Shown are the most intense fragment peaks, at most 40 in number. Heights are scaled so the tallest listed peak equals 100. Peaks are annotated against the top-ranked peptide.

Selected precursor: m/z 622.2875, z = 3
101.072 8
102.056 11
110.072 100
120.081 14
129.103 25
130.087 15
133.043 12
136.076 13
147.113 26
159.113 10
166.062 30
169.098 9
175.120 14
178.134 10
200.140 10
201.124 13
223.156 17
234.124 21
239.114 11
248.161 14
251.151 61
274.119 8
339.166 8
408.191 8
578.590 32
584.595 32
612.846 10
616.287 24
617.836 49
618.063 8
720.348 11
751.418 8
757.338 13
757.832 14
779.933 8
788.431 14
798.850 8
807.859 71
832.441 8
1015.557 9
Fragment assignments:
147.11	y1 +K
248.16	y2 +T
408.19	y3 +C(cam)
757.34	y12++
807.86	y13++ +T
584.60	y14+++ +H
251.15	b2 +LH
129.10	y1-H2O
130.09	y1-NH3
798.85	y13-H2O++
223.16	a2
616.29	prec-H2O+++
239.11	internal-HT
102.06	immonium E
110.07	immonium H
120.08	immonium F
133.04	immonium C(cam)
First choice: LHTADRPFVC(cam)EMC(cam)TK
How sure: 90%
Chemical formula: C78H125N23O24S3
Precursor mass error: -1.2 ppm
Explained intensity: 59%
Backbone bonds with an ion: 6 of 14
Protein: Zinc finger and BTB domain-containing protein 14 (ZBTB14, O43829)
Location: 298-312
Species: Homo sapiens
Stretches of unproven order: A4-M12

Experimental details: Source organism: Homo sapiens. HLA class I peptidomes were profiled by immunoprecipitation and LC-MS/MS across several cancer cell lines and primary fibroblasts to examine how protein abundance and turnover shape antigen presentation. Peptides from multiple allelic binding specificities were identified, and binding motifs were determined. Sample details: material: cells; extract: HLA class I bound peptides (immunoprecipitation); fraction: SCX fraction 3. The method of fragmentation was HCD.